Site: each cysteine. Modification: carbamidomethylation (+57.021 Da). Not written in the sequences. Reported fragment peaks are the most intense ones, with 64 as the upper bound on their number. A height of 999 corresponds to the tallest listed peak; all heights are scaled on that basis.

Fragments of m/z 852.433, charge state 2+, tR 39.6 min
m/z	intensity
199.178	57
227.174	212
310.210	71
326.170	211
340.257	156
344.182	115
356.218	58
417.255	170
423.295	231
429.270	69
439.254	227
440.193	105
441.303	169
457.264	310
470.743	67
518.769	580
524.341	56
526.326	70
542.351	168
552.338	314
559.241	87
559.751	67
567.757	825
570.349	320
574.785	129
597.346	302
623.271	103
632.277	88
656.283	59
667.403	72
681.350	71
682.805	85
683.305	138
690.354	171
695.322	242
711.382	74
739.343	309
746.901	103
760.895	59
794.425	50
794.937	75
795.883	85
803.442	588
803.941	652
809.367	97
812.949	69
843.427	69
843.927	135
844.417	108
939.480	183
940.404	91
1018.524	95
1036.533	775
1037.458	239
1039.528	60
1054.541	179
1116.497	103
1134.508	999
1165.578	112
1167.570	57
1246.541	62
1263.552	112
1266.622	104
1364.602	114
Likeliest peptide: ILLTEPPMNPT[Phospho]KNR [almost certain, 99%]
PTMs: phosphorylation on T11 | Chemical formula: C71H123N20O24PS | Monoisotopic mass: 1702.8477 Da | Explained intensity: 86% | Backbone bonds with an ion: 10 of 13 | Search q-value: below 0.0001 | Species: Homo sapiens
Matched peaks:
417.255  y3 +KNR
695.322  y5 +PT[Phospho]
809.367  y6 +N
940.404  y7 +M
1037.458  y8 +P
1134.508  y9 +P
567.757  y9^2
1263.552  y10 +E
632.277  y10^2
1364.602  y11 +T
682.805  y11^2
739.343  y12^2 +L
795.883  y13^2 +L
227.174  b2 +IL
340.257  b3 +L
441.303  b4 +T
570.349  b5 +E
667.403  b6 +P
597.346  y5-H3PO4
711.382  y6-H3PO4
939.480  y8-H3PO4
1036.533  y9-H3PO4
1116.497  y9-H2O
518.769  y9-H3PO4^2
559.241  y9-NH3^2
1165.578  y10-H3PO4
1246.541  y10-NH3
623.271  y10-H2O^2
1266.622  y11-H3PO4
690.354  y12-H3PO4^2
746.901  y13-H3PO4^2
423.295  b4-H2O
552.338  b5-H2O
199.178  a2
542.351  a5
803.442  p-H3PO4^2
843.427  p-H2O^2
843.927  p-NH3^2
326.170  internal-LTE-H2O
344.182  internal-LTE
440.193  internal-PPMN
457.264  internal-LLTE
683.305  y11^2+i
803.941  p-H3PO4^2+i

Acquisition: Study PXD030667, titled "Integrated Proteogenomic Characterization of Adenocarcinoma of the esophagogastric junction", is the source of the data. The analysed material came from Homo sapiens. Proteogenomic study of adenocarcinoma of the esophagogastric junction (AEG), profiling the proteome and phosphoproteome of tumor tissues and paired normal adjacent tissues from 103 untreated patients. Tumor versus normal differences and proteomic subtypes of tumors were examined. Digestion enzyme: trypsin. Instrument: autoflex.